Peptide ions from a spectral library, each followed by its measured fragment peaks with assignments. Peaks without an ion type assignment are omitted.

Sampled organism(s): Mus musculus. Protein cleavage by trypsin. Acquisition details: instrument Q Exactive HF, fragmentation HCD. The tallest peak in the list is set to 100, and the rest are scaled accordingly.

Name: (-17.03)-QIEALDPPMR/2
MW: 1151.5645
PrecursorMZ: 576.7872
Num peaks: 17
158.092 5 y(1)-NH3
175.119 24 y(1)
197.128 27 a(2)
201.086 10 internal-EA
201.122 7 internal-LD-CO
213.086 2 internal-DP
225.123 18 b(2)
229.119 2 internal-LD
300.155 2 internal-ALD
326.169 5 a(3)
354.165 35 b(3)
386.182 2 y(3)-NH3
403.209 4 y(3)
425.200 13 b(4)
483.237 7 y(4)-NH3
500.264 100 y(4)
615.290 5 y(5)
Estimated probability: 99%

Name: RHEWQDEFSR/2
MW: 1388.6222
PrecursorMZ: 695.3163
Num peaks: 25
120.081 39 imm(F)
157.108 33 y(1)-H2O
158.091 26 y(1)-NH3
175.119 97 y(1)
245.123 25 y(2)-NH3
267.108 8 internal-HE
276.155 27 b(2)-H2O
277.138 19 b(2)-NH3
294.166 7 b(2)
392.191 14 y(3)-NH3
409.219 42 y(3)
423.208 27 b(3)
426.687 9 b(6) 2+
538.262 89 y(4)
617.266 18 y(9) 2+
653.284 8 y(5)
686.306 9 p-H2O 2+
686.805 100 p-NH3 2+
737.344 9 b(5)
835.340 18 b(6)-NH3
852.374 75 b(6)
967.421 37 y(7)
981.419 32 b(7)
1096.463 28 y(8)
1233.525 44 y(9)
Estimated probability: 99%

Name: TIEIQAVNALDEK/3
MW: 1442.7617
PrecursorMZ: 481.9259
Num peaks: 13
129.102 100 y(1)-H2O
130.086 69 y(1)-NH3
147.112 55 y(1)
187.144 72 a(2)
197.127 33 b(2)-H2O
215.138 84 b(2)
258.143 36 y(2)-H2O
276.155 36 y(2)
344.181 39 b(3)
391.180 19 y(3)
504.264 22 y(4)
575.305 7 y(5)
689.346 29 y(6)
Estimated probability: 99%